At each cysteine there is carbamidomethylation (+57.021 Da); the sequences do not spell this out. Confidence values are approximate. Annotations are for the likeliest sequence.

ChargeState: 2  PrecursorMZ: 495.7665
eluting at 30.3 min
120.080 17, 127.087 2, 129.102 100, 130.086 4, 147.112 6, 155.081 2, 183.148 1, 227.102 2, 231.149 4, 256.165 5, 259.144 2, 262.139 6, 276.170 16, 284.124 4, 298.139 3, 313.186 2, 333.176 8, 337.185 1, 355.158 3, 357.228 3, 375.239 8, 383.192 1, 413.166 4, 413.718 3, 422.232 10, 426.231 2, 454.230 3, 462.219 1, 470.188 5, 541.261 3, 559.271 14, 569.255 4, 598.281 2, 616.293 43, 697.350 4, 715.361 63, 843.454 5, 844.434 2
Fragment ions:
ion	m/z
immonium F	120.080
internal GP-CO	127.087
y1-H2O	129.102
y1-NH3	130.086
y1	147.112
internal GP	155.081
internal PE	227.102
b2-NH3	259.144
y2	262.139
b2	276.170
internal GPE	284.124
internal PEA	298.139
y3	333.176
internal GPEA	355.158
b3-H2O	357.228
b3	375.239
internal VGPE	383.192
internal PEAD	413.166
y8-NH3²⁺	413.718
y8²⁺	422.232
y4	462.219
y5-H2O	541.261
y5	559.271
y6-H2O	598.281
y6	616.293
y7-H2O	697.350
y7	715.361
y8	843.454
Peptide candidates:
- FKVGPEADK: 99%
Modified residues: none
Formula: C45H71N11O14
Calculated monoisotopic mass: 989.5182 Da
Intensity explained: 92%
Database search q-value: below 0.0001
Protein's organism: Homo sapiens
Neutral mass: 989.518 Da
Peptide ends: one end was not made by the enzyme

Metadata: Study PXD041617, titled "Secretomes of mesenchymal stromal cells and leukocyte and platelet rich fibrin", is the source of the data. The material is from Homo sapiens. Recorded for this sample: material: L-PRF conditioned medium; extract: conditioned medium, 3 kDa ultrafiltration. The protein sample was treated with trypsin for digestion. Data were collected with HCD fragmentation on LTQ Orbitrap Elite.